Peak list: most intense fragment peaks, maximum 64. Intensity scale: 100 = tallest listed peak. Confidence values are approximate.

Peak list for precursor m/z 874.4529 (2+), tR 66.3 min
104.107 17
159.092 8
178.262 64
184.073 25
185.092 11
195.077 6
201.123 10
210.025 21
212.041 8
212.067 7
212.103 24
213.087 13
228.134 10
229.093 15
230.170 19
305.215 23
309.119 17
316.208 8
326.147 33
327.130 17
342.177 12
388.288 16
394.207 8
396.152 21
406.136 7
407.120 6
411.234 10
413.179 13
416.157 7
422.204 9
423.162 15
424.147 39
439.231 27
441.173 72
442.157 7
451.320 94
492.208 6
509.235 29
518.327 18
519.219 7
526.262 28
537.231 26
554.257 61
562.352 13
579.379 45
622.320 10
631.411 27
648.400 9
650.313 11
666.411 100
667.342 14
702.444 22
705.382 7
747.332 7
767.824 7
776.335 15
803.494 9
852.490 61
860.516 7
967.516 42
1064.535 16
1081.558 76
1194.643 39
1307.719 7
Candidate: DPNNLLNDWSQK[+304.2071] - 0.99
Mods: a TMTpro tag on K12; Theoretical neutral mass: 1746.8862 Da; Precursor error: +2.9 ppm; Bonds covered: 10 of 11; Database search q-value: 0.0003; Source protein: 26S proteasome non-ATPase regulatory subunit 12 (Psmd12, Q9D8W5); Measured neutral mass: 1746.891 Da; Order not shown by the fragments: D1-P2
Fragment assignments: 666.411 is y3, 451.320 is y1, 1081.558 is y6, 441.173 is b4, 852.490 is y4, 554.257 is b5, 579.379 is y2, 967.516 is y5, 1194.643 is y7, 424.147 is b4-NH3, 326.147 is int. PNN, 526.262 is a5, 439.231 is int. PNNL, 537.231 is b5-NH3, 212.103 is int. PN, 305.215 is tag ion, 309.119 is b3-H2O, 327.130 is b3, 1064.535 is y6-NH3, 423.162 is b4-H2O, 229.093 is int. NN, 667.342 is b6, 562.352 is y2-NH3, 213.087 is b2, 413.179 is a4, 342.177 is int. NNL, 185.092 is a2, 650.313 is b6-NH3, 228.134 is int. NL, 648.400 is y3-H2O, 159.092 is imm(W), 1307.719 is y8, 416.157 is int. NDW, 195.077 is b2-H2O

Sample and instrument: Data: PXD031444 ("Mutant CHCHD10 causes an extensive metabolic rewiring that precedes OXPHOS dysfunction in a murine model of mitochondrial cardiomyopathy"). Biological source: Mus musculus. Conditions of this sample: material: heart. Proteins were subjected to digestion with trypsin. Note that the data were acquired on Orbitrap Fusion Lumos with HCD fragmentation.